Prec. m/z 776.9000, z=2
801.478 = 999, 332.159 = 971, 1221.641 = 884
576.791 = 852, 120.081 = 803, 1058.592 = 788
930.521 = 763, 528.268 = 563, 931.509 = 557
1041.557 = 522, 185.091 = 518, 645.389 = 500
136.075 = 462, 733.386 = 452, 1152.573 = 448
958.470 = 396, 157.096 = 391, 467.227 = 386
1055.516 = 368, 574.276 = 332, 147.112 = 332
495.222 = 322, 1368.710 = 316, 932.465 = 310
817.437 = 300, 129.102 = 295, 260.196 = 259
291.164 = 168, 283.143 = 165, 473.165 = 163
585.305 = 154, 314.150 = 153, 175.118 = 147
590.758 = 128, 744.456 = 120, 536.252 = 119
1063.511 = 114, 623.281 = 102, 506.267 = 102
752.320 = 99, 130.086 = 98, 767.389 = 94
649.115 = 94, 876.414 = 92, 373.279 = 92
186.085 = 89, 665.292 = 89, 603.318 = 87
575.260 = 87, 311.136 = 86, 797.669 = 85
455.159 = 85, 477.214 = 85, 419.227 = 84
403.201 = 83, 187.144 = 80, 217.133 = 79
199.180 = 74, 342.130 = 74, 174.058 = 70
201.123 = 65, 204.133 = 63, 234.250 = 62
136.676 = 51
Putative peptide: SPFYQEGVSNALLK, probability 0.99
Error: -5.1 ppm
Explained intensity: 59%
Species: Homo sapiens
Precursor neutral mass: 1551.785 Da
Stretches of unproven order: S9-A11
Identified fragments: 120.081: Imm-F; 129.102: y1-18; 130.086: y1-17; 136.075: Imm-Y; 147.112: y1; 157.096: a2; 185.091: b2; 186.085: int NA; 260.196: y2; 283.143: int FY-28; 311.136: int FY; 314.150: b3-18; 332.159: b3; 373.279: y3; 467.227: a4; 477.214: b4-18; 495.222: b4; 536.252: int PFYQ; 623.281: b5; 645.389: y6; 665.292: int PFYQE; 733.386: y13^2; 744.456: y7; 752.320: b6; 801.478: y8; 930.521: y9; 1041.557: y10-17; 1221.641: y11; 1368.710: y12

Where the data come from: The sample originates from Homo sapiens. MS/MS fragmentation: HCD.